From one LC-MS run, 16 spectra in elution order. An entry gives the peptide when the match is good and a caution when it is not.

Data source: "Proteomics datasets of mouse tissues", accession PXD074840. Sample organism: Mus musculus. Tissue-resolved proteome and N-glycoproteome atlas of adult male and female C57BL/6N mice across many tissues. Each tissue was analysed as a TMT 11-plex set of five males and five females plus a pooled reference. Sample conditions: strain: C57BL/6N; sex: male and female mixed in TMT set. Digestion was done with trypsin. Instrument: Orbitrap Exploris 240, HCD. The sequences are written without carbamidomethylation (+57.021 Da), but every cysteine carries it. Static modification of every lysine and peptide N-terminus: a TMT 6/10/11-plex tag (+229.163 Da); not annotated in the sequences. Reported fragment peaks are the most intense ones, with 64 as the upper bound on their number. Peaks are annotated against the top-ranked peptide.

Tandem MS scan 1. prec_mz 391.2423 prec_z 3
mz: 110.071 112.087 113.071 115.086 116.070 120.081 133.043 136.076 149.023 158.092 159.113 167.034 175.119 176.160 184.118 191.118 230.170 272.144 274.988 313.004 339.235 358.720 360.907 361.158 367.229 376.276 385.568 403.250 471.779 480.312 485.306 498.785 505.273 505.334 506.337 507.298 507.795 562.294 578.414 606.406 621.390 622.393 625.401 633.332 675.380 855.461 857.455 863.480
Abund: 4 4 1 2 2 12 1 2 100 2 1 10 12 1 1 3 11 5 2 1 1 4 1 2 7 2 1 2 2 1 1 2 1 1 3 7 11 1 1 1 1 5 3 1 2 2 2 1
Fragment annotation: nothing assigned
Putative peptide: not identified

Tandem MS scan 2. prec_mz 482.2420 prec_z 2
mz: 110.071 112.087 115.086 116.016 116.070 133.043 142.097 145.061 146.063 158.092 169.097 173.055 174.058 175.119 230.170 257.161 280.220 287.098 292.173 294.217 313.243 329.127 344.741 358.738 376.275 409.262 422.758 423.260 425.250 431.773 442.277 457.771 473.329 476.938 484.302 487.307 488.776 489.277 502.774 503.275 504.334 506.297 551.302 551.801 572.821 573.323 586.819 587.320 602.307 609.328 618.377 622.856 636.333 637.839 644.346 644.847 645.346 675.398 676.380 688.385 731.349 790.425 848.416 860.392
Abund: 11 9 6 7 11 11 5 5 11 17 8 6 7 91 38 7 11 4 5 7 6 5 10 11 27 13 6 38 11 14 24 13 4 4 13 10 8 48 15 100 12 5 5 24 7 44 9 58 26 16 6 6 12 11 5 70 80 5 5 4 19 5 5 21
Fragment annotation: nothing assigned
Putative peptide: none found

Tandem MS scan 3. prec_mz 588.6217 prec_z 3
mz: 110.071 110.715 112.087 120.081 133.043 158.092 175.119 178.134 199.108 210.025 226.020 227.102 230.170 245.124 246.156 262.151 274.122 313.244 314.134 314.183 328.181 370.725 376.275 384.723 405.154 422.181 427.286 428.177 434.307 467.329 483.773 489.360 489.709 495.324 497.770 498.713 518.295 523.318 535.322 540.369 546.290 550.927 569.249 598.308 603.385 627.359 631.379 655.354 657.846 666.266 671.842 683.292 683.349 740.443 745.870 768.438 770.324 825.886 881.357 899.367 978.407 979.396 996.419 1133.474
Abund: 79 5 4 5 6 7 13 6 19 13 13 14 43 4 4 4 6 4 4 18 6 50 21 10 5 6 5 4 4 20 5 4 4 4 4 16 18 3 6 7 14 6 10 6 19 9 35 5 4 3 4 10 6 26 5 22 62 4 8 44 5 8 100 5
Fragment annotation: nothing assigned
Putative peptide: no reliable match

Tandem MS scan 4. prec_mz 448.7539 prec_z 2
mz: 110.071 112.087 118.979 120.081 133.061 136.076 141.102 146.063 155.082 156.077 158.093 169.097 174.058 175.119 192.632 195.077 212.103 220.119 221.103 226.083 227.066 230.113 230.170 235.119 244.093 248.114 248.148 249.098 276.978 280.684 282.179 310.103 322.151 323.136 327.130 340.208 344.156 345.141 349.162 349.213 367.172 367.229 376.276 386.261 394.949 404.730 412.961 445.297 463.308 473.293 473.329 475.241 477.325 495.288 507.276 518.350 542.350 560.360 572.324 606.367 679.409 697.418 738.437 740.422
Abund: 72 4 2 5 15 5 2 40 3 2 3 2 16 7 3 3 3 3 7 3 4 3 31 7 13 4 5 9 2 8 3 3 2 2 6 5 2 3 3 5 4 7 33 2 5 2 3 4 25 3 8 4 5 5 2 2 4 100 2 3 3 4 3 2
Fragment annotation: nothing assigned
Putative peptide: no confident match

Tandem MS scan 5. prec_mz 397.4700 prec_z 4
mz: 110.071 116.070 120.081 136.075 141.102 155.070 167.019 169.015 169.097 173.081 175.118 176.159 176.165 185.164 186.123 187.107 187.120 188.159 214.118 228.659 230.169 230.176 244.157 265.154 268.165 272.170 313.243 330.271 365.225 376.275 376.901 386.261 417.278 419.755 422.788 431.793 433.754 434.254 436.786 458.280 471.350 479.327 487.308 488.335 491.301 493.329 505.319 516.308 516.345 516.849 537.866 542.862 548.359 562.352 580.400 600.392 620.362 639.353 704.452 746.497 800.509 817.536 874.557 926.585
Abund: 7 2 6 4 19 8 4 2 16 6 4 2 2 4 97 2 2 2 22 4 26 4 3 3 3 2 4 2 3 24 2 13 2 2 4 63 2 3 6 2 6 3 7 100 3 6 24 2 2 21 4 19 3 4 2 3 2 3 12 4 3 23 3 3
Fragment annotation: nothing assigned
Putative peptide: no peptide assigned

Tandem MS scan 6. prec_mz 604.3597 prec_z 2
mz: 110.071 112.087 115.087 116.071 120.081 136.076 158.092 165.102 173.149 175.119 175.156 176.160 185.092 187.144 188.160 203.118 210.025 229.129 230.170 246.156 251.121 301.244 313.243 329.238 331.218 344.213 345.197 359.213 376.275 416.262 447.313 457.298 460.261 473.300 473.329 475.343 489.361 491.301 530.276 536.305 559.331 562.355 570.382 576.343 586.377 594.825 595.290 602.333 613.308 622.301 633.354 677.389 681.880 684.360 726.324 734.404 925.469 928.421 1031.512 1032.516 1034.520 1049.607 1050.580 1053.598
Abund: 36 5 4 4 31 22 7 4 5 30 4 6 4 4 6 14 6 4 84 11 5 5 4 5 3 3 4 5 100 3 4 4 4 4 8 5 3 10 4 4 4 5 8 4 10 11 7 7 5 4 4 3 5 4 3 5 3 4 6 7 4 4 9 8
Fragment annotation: nothing assigned
Putative peptide: unidentified

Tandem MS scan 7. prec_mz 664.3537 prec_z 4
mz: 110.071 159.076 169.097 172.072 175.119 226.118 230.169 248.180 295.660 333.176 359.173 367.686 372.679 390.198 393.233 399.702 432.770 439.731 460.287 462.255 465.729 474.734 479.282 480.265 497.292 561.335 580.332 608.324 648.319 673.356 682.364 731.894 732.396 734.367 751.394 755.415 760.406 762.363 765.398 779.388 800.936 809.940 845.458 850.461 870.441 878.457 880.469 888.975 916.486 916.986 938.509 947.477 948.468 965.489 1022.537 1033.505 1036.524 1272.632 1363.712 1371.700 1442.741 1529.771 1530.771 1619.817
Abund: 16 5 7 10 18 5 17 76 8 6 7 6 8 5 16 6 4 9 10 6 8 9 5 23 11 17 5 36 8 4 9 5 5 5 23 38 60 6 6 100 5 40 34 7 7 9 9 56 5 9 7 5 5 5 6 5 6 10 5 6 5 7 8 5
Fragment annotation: [(110.071, "imm. H"), (230.169, "tag ion"), (648.319, "b4"), (673.356, "y3"), (760.406, "y4"), (916.486, "y5")]
Putative peptide: M[+15.9949]DVGFTRSAVQTLSRSHCK
Confidence: outside chance

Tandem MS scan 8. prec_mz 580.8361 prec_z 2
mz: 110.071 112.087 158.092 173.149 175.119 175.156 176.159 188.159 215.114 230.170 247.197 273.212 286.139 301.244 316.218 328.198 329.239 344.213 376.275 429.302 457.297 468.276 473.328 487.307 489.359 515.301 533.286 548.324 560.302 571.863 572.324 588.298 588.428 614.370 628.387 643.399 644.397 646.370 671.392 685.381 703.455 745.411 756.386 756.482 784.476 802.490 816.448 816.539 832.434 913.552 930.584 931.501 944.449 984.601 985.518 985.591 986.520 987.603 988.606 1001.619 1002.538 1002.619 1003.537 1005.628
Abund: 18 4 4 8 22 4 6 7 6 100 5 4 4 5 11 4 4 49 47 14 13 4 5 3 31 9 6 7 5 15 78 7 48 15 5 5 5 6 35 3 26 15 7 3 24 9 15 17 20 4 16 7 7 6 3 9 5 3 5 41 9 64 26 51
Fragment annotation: nothing assigned
Putative peptide: not identified

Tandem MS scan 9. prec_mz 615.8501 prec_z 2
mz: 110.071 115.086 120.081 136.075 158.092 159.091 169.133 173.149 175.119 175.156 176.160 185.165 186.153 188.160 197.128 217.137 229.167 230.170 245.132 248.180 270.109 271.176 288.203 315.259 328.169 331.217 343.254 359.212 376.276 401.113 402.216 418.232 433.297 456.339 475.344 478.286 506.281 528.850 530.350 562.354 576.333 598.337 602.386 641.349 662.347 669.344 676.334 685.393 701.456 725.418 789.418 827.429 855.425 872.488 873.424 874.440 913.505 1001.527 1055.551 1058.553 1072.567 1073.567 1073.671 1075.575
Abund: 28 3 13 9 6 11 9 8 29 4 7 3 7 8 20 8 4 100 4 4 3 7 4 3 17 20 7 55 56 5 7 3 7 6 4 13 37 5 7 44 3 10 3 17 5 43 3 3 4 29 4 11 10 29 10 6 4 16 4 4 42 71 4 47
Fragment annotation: nothing assigned
Putative peptide: no confident match

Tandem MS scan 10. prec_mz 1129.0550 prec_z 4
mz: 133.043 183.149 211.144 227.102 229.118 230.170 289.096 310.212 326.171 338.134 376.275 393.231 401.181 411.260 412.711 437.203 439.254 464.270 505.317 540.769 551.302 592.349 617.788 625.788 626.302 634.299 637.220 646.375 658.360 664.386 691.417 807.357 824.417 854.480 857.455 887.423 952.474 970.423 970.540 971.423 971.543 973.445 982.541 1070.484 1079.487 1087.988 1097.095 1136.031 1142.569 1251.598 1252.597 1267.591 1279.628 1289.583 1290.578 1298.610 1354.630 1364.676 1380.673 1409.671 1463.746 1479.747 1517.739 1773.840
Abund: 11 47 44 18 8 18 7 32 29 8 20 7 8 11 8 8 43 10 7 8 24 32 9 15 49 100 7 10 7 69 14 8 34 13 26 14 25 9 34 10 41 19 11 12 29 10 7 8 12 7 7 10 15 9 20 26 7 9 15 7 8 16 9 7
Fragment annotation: nothing assigned
Putative peptide: unknown

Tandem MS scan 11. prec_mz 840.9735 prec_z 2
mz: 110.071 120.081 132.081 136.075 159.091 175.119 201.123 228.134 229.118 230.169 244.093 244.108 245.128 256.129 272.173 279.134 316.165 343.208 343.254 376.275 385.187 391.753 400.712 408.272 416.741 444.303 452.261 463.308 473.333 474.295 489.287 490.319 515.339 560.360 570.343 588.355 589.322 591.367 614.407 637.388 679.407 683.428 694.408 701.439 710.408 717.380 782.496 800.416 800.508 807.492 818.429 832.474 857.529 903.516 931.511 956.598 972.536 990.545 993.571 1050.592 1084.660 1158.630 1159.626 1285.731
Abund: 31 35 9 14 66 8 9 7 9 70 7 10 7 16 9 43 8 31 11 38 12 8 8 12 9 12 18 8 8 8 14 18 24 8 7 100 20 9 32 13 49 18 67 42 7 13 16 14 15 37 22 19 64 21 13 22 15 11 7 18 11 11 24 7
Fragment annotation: nothing assigned
Putative peptide: no confident match

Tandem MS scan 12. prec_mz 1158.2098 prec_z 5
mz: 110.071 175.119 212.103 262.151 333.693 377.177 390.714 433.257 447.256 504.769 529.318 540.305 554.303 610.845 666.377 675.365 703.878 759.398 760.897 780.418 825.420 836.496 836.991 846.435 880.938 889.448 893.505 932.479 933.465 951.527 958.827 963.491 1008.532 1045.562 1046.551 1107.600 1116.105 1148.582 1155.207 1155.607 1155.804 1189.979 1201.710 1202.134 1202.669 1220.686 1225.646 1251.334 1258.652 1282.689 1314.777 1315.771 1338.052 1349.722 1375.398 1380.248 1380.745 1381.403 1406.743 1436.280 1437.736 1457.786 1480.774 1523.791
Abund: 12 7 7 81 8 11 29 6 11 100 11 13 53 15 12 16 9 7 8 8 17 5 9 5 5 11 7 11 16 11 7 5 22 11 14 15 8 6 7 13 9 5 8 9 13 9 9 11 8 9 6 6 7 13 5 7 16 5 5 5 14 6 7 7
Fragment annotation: nothing assigned
Putative peptide: unassigned

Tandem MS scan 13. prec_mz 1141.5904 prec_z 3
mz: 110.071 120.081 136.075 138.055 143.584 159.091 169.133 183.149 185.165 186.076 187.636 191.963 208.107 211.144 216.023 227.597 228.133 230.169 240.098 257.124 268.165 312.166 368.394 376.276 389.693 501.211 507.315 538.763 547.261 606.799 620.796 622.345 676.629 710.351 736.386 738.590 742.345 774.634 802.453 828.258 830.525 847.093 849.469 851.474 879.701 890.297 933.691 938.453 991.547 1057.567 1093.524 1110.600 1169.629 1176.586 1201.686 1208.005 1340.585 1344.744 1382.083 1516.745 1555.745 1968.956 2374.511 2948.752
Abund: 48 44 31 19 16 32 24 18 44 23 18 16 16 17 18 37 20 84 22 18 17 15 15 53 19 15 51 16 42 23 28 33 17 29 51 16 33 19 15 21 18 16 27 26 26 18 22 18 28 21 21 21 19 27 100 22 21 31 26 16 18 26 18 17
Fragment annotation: nothing assigned
Putative peptide: no peptide assigned

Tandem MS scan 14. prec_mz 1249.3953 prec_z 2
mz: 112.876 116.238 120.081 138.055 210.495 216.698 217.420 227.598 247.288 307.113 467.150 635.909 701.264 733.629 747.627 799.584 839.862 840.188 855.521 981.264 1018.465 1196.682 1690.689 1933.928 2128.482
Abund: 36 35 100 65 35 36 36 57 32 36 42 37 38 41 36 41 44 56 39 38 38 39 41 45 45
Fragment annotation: nothing assigned
Putative peptide: no reliable match

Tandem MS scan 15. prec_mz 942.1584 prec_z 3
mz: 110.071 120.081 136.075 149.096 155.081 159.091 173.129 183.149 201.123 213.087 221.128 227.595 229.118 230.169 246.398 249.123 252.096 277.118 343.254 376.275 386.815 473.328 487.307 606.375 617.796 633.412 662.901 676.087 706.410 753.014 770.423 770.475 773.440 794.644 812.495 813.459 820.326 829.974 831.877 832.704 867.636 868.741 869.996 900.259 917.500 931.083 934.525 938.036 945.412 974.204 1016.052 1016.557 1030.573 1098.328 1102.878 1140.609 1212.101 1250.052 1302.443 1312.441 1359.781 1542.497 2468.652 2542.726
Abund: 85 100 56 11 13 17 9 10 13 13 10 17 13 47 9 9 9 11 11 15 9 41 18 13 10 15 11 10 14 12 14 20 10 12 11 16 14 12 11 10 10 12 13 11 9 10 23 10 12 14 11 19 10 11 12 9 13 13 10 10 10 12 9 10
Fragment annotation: nothing assigned
Putative peptide: not identified

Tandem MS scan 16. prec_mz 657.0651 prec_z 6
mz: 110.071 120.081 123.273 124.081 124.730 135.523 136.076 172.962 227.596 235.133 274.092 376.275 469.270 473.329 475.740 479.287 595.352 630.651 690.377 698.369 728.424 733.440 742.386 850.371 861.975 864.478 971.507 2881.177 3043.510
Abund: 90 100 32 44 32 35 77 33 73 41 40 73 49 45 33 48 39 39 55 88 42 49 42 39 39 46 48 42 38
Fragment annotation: nothing assigned
Putative peptide: unassigned